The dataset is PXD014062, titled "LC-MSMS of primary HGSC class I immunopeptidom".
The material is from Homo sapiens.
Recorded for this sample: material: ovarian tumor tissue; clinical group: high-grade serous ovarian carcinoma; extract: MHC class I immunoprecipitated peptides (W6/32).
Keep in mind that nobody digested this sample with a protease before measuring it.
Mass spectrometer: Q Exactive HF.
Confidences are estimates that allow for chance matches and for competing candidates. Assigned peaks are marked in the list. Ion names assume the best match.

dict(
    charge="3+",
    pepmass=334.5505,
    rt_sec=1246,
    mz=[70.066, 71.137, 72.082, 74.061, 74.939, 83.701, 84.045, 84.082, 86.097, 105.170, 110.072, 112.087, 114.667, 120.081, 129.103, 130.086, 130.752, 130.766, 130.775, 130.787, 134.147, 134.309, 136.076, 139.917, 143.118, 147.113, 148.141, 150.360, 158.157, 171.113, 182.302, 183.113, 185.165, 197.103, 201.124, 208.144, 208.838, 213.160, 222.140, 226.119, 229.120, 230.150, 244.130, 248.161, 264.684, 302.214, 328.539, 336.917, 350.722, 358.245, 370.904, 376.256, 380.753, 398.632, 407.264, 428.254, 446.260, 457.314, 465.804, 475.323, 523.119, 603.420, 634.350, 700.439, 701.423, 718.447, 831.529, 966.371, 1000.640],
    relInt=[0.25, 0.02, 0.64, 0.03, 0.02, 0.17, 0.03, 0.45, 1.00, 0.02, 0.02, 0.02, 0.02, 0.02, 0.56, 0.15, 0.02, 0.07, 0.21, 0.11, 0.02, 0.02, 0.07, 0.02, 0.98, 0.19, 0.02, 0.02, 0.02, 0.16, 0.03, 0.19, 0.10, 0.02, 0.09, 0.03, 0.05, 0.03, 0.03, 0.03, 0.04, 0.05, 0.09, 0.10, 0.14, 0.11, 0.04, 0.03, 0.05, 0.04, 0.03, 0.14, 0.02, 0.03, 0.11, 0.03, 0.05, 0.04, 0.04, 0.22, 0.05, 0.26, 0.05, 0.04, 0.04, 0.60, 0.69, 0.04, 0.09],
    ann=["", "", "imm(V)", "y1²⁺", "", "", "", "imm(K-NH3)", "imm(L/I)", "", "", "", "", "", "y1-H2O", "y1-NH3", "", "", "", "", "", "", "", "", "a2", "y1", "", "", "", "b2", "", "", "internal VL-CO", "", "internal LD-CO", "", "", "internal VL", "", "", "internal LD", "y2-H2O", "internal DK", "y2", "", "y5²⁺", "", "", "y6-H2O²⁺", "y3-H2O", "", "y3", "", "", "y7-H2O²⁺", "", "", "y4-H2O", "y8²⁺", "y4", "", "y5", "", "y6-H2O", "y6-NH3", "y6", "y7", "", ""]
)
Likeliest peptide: AVLDKVKTK (0.99)
Modified residues: none | Formula: C45H84N12O13 | Calculated mass: 1000.6281 Da | Cleavages seen: 8 of 8 | Protein's organism: Homo sapiens | Neutral mass: 1000.630 Da | Order taken from the database: none